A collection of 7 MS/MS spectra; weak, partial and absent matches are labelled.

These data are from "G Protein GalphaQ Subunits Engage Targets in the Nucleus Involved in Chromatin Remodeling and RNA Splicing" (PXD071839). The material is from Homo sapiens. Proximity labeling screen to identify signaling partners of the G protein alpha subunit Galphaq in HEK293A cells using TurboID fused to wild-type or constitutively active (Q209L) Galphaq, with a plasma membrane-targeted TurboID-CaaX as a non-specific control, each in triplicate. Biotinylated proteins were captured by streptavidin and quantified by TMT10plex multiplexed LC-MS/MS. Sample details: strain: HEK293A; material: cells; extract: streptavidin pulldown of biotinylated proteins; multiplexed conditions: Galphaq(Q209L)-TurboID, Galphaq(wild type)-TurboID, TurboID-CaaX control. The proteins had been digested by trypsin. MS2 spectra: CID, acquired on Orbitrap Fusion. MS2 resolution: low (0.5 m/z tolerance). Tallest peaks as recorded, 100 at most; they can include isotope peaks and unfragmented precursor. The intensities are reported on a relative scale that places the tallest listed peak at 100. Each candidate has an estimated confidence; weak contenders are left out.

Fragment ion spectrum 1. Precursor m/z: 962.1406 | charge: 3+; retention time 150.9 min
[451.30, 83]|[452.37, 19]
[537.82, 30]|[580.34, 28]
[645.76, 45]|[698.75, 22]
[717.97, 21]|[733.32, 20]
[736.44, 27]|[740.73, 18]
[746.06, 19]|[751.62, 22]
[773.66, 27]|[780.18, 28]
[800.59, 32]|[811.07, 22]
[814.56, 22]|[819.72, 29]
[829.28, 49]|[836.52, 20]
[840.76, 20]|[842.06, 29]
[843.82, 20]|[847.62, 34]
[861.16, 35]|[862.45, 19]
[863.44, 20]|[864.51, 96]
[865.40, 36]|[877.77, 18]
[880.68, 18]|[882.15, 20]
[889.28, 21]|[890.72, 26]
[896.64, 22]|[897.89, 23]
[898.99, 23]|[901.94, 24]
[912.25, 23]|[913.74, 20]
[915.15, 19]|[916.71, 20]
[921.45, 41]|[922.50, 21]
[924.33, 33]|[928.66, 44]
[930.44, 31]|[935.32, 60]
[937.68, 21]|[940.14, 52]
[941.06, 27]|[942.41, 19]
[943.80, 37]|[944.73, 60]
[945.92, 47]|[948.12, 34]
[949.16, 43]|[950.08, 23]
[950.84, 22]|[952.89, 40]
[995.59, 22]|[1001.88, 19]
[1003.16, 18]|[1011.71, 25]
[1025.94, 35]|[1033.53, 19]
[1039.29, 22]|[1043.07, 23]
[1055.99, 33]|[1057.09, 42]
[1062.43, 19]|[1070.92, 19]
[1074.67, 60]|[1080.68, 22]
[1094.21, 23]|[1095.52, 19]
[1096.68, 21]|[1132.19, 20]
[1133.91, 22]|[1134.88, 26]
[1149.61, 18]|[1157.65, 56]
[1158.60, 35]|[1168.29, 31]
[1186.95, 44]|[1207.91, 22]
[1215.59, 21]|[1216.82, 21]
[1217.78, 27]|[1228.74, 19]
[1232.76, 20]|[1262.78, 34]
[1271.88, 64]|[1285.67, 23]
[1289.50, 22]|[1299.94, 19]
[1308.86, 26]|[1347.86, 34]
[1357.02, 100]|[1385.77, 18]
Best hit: (+304.21)-SLAC(+57.02)QPISFSGFGAEDDDLGGLGLGP
Chance of being right: 0.90
Chemical formula: C120[13C]7H195N29[15N]2O43S
Cleavages seen: 9 of 25
Assigned peaks:
- 736.44: b4
- 829.28: b13^2
- 864.51: b5 or b14^2
- 1074.67: b7
- 1157.65: y12
- 1158.60: y12 isotope
- 1186.95: b20^2
- 1228.74: y13
- 1262.78: b22-H2O^2
- 1271.88: b22^2
- 1285.67: y14
- 1308.86: b9
- 1347.86: b24-H2O^2
- 1357.02: b24^2

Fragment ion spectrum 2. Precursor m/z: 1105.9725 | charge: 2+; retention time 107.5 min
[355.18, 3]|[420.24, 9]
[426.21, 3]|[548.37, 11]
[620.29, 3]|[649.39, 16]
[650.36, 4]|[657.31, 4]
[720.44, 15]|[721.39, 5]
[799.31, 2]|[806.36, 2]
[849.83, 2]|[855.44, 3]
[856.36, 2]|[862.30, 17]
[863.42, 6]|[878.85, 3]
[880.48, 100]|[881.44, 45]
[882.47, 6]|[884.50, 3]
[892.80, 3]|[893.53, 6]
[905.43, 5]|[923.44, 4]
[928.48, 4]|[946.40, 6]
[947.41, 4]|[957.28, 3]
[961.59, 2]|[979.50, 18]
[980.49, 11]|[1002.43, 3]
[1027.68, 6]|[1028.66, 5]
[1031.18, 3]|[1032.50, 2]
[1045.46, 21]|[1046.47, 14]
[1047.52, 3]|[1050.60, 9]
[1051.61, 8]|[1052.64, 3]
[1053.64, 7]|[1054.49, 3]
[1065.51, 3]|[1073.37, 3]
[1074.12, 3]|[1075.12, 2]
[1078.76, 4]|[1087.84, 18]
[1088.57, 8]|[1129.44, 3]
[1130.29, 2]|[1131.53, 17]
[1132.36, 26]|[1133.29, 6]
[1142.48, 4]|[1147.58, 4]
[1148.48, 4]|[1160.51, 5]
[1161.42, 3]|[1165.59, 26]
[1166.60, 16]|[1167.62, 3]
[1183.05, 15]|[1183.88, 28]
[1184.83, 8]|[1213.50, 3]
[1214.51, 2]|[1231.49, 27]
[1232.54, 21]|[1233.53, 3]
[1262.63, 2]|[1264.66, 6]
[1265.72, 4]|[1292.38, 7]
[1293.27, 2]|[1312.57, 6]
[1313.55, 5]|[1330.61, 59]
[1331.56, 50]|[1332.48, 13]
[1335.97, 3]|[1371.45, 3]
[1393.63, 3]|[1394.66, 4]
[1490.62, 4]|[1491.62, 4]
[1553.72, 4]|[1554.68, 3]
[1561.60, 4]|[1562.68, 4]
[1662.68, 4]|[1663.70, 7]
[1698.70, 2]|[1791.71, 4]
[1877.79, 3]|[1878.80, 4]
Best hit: no peptide assigned

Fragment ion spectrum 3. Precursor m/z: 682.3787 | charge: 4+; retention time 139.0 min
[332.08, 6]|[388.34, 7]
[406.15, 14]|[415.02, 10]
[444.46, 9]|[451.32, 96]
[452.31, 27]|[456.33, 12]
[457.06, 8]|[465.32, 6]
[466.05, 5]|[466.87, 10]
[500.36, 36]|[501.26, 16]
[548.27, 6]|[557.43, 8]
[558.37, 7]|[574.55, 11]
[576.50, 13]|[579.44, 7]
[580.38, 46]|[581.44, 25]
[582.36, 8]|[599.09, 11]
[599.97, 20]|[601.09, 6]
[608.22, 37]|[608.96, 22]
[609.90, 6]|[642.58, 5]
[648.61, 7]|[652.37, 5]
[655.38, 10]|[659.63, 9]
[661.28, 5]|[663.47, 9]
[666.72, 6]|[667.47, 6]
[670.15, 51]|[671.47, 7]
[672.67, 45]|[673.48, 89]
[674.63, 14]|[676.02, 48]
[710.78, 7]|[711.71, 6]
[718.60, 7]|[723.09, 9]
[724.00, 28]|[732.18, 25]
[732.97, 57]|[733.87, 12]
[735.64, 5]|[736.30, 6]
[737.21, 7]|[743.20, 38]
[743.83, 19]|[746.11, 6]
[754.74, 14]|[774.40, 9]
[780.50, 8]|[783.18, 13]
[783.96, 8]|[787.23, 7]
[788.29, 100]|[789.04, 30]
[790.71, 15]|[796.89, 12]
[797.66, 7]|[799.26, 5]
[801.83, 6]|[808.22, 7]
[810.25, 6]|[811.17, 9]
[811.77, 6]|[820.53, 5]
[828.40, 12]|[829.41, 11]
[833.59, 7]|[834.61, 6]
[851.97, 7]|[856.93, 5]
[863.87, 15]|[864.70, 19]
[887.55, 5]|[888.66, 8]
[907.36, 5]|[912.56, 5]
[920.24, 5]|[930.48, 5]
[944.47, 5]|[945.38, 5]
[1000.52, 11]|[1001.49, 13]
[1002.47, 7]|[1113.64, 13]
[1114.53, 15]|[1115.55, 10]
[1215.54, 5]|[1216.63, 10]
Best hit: (+304.21)-ILGADLIFAC(+57.02)GETEK(+304.21)PEVR
Chance of being right: 0.90
Chemical formula: C109[13C]14H202N26[15N]4O36S
Cleavages seen: 9 of 18
Assigned peaks:
- 466.87: y5^2
- 500.36: y4
- 501.26: y4 isotope
- 576.50: y12^3
- 659.63: b4
- 732.97: y17^3
- 774.40: b5
- 783.18: b12^2
- 790.71: y11^2
- 863.87: y12^2
- 887.55: b6
- 1000.52: b7
- 1114.53: b15^2

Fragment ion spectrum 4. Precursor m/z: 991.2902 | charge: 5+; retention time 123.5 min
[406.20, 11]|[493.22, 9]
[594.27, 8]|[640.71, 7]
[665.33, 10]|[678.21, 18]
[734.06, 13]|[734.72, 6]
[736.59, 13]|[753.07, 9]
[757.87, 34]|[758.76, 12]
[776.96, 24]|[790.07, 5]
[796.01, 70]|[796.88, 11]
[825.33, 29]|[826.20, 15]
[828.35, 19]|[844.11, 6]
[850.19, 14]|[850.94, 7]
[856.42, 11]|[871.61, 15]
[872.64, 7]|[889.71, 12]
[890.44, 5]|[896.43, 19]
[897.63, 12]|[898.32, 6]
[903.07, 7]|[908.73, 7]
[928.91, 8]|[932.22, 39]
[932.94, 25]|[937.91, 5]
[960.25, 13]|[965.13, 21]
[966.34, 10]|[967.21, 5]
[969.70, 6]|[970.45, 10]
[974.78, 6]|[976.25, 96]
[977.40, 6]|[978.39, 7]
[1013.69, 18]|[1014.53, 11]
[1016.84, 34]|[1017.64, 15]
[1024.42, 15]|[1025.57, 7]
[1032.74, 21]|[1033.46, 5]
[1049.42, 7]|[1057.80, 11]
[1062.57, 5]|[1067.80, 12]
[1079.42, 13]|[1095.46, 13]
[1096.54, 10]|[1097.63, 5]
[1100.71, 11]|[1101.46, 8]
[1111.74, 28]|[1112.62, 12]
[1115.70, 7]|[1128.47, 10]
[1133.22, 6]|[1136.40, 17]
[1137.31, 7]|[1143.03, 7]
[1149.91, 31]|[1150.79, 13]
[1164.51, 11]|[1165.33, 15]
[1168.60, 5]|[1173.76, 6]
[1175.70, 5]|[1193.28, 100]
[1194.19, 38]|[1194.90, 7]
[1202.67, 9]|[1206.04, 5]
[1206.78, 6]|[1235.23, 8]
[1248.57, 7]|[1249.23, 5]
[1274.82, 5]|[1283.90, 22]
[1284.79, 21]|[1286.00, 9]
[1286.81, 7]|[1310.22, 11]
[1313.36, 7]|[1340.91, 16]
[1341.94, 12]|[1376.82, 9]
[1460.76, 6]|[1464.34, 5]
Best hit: none found

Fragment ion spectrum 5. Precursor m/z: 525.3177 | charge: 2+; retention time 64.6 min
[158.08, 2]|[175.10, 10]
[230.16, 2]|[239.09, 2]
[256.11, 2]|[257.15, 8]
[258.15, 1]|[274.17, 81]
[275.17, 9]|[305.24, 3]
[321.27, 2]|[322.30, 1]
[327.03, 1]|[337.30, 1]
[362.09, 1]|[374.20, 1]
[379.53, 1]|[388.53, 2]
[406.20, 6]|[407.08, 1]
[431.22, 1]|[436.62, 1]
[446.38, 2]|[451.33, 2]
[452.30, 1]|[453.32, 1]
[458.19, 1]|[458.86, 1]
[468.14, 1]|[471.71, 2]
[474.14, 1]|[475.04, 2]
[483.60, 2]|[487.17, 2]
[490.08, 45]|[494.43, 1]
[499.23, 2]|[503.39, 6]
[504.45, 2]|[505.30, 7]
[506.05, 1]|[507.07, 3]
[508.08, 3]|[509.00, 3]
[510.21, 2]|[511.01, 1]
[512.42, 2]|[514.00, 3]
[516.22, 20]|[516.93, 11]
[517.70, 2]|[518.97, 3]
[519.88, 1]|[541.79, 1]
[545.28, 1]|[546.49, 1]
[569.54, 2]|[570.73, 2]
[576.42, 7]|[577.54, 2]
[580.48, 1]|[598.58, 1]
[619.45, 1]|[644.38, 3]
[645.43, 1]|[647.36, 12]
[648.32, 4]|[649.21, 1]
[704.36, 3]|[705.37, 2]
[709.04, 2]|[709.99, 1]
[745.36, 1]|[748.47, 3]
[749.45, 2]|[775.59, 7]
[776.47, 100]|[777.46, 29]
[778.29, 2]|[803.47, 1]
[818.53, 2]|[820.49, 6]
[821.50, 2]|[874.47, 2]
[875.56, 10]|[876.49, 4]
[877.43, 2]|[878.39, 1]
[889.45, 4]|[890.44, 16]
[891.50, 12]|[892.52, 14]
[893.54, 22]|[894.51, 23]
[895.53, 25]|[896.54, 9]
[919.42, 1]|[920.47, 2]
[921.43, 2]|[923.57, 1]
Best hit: (+304.21)-TVAAEVR
Chance of being right: 0.65
Next best: another sequence or form, probability 0.35
Assigned peaks:
- 175.10: y1
- 257.15: y2-NH3
- 274.17: y2
- 406.20: b1
- 407.08: b1 isotope
- 505.30: b2
- 516.22: precursor-H2O^2
- 576.42: b3
- 577.54: b3 isotope
- 644.38: y6
- 645.43: y6 isotope
- 647.36: b4
- 648.32: b4 isotope
- 748.47: a5
- 776.47: b5
- 777.46: b5 isotope
- 875.56: b6
- 876.49: b6 isotope

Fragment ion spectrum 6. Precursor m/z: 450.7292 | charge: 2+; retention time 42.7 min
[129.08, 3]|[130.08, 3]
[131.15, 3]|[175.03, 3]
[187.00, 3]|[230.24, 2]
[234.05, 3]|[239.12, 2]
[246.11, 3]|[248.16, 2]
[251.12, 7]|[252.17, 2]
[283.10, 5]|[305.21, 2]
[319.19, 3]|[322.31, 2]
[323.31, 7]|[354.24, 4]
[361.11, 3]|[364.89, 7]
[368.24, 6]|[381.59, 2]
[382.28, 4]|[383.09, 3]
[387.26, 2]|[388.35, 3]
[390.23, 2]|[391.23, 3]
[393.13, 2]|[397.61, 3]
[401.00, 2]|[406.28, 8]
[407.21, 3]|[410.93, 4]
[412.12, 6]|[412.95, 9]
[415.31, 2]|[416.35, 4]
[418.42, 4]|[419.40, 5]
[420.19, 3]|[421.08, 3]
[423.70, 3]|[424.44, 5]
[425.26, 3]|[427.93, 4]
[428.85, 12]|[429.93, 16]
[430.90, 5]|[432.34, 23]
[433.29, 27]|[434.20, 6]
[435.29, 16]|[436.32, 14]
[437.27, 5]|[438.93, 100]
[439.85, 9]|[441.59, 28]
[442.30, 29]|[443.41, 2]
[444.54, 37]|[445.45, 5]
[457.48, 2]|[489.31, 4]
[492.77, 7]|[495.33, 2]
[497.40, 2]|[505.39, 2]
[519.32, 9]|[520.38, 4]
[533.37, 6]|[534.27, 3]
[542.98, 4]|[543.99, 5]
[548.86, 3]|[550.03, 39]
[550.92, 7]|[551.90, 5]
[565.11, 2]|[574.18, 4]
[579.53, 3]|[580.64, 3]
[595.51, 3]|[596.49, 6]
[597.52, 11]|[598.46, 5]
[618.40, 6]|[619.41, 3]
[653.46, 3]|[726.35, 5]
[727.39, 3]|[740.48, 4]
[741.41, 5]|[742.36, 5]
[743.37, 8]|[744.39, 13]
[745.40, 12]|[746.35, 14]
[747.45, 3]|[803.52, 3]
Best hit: no confident match

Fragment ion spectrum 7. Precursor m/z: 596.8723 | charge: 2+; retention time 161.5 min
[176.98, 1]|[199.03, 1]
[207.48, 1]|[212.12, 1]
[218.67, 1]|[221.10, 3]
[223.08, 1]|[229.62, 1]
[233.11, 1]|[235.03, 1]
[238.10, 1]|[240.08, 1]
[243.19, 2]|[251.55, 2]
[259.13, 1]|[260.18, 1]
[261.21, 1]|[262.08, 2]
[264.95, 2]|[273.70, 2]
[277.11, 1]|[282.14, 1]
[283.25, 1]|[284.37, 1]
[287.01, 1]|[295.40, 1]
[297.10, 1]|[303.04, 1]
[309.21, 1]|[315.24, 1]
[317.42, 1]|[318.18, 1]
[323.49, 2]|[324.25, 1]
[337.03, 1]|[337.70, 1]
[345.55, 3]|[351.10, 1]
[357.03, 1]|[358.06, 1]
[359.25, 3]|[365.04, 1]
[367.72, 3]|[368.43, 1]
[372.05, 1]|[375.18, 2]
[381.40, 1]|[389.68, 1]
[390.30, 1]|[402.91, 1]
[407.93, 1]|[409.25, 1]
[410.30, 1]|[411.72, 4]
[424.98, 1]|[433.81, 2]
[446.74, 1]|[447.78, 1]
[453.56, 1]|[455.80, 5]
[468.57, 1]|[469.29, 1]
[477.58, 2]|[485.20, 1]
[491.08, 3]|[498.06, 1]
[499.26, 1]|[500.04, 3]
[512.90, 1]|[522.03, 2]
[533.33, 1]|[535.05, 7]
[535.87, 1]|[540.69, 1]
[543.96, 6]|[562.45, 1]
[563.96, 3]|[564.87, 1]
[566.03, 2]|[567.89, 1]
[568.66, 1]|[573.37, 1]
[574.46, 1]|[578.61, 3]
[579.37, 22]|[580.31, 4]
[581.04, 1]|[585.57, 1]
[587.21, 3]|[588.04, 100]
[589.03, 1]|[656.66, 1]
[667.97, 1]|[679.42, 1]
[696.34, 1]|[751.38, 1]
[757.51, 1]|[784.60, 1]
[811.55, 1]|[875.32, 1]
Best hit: not identified